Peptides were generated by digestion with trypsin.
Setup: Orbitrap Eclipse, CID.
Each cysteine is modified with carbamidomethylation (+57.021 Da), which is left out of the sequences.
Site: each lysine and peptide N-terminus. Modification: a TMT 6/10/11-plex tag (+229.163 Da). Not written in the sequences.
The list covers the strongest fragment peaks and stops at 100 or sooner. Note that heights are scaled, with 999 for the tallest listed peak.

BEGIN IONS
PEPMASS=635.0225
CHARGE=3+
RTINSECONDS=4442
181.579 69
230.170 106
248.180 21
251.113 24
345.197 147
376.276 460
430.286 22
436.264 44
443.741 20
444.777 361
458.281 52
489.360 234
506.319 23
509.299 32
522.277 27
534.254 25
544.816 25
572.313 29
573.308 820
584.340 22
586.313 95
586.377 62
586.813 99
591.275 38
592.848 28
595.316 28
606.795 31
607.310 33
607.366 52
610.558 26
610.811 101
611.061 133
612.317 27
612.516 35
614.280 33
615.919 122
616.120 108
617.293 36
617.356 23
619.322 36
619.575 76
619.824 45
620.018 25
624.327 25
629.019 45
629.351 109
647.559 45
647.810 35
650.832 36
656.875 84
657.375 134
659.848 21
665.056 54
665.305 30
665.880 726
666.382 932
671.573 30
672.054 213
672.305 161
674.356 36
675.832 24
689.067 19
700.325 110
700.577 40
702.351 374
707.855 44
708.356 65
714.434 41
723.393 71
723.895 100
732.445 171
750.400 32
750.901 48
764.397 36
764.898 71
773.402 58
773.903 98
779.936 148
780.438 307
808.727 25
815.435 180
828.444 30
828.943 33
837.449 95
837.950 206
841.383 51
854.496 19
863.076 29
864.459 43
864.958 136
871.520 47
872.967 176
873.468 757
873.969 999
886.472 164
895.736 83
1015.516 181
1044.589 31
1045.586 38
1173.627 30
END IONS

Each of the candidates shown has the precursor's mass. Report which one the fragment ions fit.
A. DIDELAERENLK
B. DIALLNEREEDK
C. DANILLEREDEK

A fits best. Totals of matched b and y ions: 20 for A, 6 for B and 4 for C.

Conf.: 99%
Annotation: 376.276 y1 | 489.360 y2 | 732.445 y4 | 444.777 y5²⁺ | 509.299 y6²⁺ | 544.816 y7²⁺ | 665.880 y9²⁺ | 723.393 y10²⁺ | 779.936 y11²⁺ | 345.197 b1 | 458.281 b2 | 573.308 b3 | 702.351 b4 | 815.435 b5 | 886.472 b6 | 1015.516 b7 | 586.313 b8²⁺ | 650.832 b9²⁺ | 707.855 b10²⁺ | 764.397 b11²⁺ | 586.377 y3-NH3 | 714.434 y4-H2O | 871.520 y5-NH3 | 436.264 y5-NH3²⁺ | 592.848 y8-NH3²⁺ | 656.875 y9-H2O²⁺ | 430.286 a2 | 674.356 a4 | 629.019 parent-H2O³⁺ | 629.351 parent-NH3³⁺ | 230.170 tag ion | 586.813 b8²⁺ iso1 | 657.375 y9-H2O²⁺ iso1 | 666.382 y9²⁺ iso1 | 708.356 b10²⁺ iso1 | 723.895 y10²⁺ iso1